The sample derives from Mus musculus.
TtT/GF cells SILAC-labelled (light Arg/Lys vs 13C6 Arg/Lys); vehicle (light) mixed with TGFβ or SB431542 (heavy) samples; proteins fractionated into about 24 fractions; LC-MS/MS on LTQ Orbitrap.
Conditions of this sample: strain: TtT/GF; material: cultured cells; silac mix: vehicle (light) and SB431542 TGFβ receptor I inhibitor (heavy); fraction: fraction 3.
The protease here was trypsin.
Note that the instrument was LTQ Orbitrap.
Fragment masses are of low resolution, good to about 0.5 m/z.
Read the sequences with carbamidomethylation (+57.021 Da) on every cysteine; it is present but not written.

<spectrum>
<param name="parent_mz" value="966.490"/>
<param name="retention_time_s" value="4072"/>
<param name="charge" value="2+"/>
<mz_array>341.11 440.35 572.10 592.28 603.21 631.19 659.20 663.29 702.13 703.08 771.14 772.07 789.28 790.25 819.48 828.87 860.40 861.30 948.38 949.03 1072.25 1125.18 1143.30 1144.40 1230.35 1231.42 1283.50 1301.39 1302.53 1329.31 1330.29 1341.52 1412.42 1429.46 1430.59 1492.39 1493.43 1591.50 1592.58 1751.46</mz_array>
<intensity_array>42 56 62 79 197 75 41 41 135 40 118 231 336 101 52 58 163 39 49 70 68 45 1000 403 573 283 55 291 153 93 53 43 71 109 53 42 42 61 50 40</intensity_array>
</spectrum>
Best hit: LYILQASPADAGEYVCR[+6.0201]
Match confidence: secure
PTMs: a heavy SILAC label on R17
Molecular formula: C79[13C]6H132N22O27S
Monoisotopic mass: 1930.9554 Da
Backbone bonds with an ion: 9 of 16
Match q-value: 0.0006
Source protein: Basement membrane-specific heparan sulfate proteoglycan core protein (Hspg2, E9PZ16)
Protein's organism: Mus musculus
Precursor neutral mass: 1930.965 Da
Order taken from the database: L1-L4, P8-D10, A11-E13
Peak annotations: 341.11 y2 +CR[+6.0201], 860.40 y7, 1143.30 y10 +PAD, 572.10 y10 2+, 1230.35 y11 +S, 1301.39 y12 +A, 1429.46 y13 +Q, 631.19 b5, 702.13 b6 +A, 1072.25 b10, 1329.31 b13 +AGE, 1492.39 b14 +Y, 1591.50 b15 +V, 1751.46 b16 +C, 1283.50 y12-H2O, 1412.42 y13-NH3, 603.21 y4 or a5, 771.14 b7-H2O or y6-H2O, 789.28 y6 or b7, 703.08 b6 iso1, 861.30 y7 iso1, 1144.40 y10 iso1, 1231.42 y11 iso1, 1302.53 y12 iso1, 1330.29 b13 iso1, 1430.59 y13 iso1, 1493.43 b14 iso1, 1592.58 b15 iso1